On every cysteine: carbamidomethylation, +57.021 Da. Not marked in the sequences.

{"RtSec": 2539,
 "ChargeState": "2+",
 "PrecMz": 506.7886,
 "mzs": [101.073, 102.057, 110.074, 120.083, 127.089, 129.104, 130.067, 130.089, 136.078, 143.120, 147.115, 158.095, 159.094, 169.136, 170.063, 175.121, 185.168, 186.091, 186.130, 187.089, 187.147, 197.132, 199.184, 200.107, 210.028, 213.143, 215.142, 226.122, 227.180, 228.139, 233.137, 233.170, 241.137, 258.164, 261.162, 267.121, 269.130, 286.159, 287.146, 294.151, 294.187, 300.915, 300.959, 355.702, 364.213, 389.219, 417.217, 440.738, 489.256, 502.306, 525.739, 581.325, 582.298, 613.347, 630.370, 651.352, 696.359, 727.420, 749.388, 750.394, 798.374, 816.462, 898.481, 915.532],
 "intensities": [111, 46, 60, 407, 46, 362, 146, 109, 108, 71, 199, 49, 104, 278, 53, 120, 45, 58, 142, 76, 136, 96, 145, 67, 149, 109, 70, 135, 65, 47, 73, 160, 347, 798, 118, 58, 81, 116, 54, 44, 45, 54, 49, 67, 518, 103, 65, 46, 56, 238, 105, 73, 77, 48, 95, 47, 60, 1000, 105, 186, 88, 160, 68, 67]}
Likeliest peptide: WVPQLGGQK (very strong, 98%)
Elemental formula: C47H73N13O12
Intensity explained: 44%
Bonds covered: 5 of 8
Source protein: Quinol oxidase subunit 2 (qoxA, A0A1D2L6J8)
Residues: 174-182
Species: Brochothrix thermosphacta
Measured neutral mass: 1011.563 Da
Order not shown by the fragments: W1-V2, G6-Q8
Fragment assignments:
147.115 → y1
389.219 → y4
502.306 → y5
630.370 → y6
727.420 → y7
364.213 → y7^2
286.159 → b2
129.104 → y1-H2O
130.089 → y1-NH3
355.702 → y7-NH3^2
258.164 → a2
228.139 → int(LGG)
101.073 → imm Q
159.094 → imm W

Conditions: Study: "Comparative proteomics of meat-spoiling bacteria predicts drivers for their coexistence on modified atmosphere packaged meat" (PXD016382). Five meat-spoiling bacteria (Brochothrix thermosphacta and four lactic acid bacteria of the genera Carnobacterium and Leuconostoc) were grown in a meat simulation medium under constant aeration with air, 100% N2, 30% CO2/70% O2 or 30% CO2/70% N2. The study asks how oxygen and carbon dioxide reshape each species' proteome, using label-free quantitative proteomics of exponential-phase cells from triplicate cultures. Sample details: material: bacterial cells; medium: meat simulation medium; time: exponential growth phase. Proteolysis was carried out with trypsin. MS instrument: Q Exactive HF-X | fragmentation: HCD.